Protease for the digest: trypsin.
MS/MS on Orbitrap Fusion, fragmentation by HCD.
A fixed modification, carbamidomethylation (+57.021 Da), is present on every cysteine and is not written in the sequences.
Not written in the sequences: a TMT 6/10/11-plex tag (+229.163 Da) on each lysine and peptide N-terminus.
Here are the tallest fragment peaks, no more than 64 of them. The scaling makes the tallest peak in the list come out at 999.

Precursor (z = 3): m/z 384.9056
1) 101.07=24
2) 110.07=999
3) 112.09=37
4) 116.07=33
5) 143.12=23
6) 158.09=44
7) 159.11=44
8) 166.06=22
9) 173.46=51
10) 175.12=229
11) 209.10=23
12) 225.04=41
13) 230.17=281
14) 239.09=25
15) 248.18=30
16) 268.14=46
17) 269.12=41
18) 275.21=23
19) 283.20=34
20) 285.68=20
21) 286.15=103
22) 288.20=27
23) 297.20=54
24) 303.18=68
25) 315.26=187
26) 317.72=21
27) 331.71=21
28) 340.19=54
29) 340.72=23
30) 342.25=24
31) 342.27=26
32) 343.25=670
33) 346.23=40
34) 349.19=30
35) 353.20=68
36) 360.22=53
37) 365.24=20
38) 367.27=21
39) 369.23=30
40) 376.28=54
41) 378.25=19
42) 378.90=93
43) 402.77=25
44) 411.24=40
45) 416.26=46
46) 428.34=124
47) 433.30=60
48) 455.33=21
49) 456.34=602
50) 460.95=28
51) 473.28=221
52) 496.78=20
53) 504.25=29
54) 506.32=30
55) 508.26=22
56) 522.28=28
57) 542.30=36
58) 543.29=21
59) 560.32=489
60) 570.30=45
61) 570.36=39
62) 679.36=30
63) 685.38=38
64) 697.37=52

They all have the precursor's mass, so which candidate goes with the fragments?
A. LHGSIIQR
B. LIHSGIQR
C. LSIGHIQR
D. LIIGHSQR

Chosen: B (LIHSGIQR). b and y ions matched: 5 for A, 12 for B, 5 for C and 6 for D.

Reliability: 99%
Interpreted peaks: 110.07 imm. H, 343.25 b1+, 456.34 b2+, 560.32 y5+, 230.17 whole tag, 175.12 y1+, 473.28 y4+, 315.26 a1+, 428.34 a2+, 286.15 y2-NH3+, 378.90 precursor-H2O+++, 303.18 y2+, 297.20 b3++, 340.19 y6-H2O++, 360.22 b5-H2O++, 697.37 y6+, 416.26 y3+, 158.09 y1-NH3+, 112.09 imm. R-NH3, 542.30 y5-H2O+, 369.23 b5++, 679.36 y6-H2O+, 349.19 y6++, 101.07 imm. Q, 340.72 b4++, 543.29 y5-NH3+, 331.71 b4-H2O++